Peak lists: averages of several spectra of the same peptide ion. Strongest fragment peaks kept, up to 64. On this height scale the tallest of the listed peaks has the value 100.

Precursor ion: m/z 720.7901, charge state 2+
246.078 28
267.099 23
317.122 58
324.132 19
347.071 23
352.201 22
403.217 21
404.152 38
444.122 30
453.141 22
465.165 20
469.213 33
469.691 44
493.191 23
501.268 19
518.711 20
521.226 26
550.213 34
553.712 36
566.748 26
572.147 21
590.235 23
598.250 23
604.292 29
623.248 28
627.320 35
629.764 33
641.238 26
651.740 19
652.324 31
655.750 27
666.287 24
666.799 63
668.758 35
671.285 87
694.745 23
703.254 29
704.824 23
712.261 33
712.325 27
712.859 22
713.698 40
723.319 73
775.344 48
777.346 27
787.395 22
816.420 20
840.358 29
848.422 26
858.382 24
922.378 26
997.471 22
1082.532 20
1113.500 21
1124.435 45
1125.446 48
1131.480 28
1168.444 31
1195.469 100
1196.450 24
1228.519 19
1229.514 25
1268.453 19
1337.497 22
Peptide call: NMASDM(+15.99)NEELDR
Reliability: 99%
Mods: oxidation on M6
Molecular formula: C54H89N17O25S2
Theoretical neutral mass: 1439.5657 Da
Share of listed intensity explained: 24%
Residues whose order the peaks leave open: N1-M2, N7-R12
Interpreted peaks: 317.122 -> b3; 404.152 -> b4; 553.712 -> y9-H2O++; 712.261 -> parent-NH3++; 775.344 -> y6; 858.382 -> y7-CH4SO; 922.378 -> y7; 1124.435 -> y9; 1125.446 -> y9 iso1; 1131.480 -> y10-CH4SO; 1195.469 -> y10

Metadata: The sample is from Zea mays. Fragment ions were generated by CID.